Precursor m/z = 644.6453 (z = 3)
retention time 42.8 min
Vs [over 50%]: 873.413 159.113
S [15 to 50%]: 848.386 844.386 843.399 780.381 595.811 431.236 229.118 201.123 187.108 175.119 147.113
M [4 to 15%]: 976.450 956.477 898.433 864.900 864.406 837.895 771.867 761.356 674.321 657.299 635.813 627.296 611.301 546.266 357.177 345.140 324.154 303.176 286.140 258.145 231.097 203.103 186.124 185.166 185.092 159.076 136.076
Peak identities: a2+ at 159.113; y15++ at 873.413; y13++ at 780.381; b2+ at 187.108; y7+ at 848.386; y3+ at 431.236; y1+ at 175.119; b8+ at 843.399; y5-NH3+ at 657.299; y6+ at 761.356; y15-NH3++ at 864.900; y14++ at 837.895; internal-VAD at 286.140; y8+ at 976.450; y5+ at 674.321; b9+ at 956.477; y4+ at 546.266; y15-H2O++ at 864.406; internal-NEL at 357.177; y13-NH3++ at 771.867; b3+ at 258.145; y2+ at 303.176
What it could be:
* SVADARNELQSSQDQQR 99%
Precursor mass error: +2.5 ppm
Source protein: Laminin-like protein lam-2 (lam-2, Q18823)
Protein's organism: Caenorhabditis elegans
Neutral mass: 1930.914 Da
Stretches of unproven order: S1-V2, A5-E8

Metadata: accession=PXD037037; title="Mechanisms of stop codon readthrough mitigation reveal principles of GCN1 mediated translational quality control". Organisms in this study: Caenorhabditis elegans and Homo sapiens. The protease here was trypsin. Mass spectrometer Q Exactive HF, fragmentation HCD.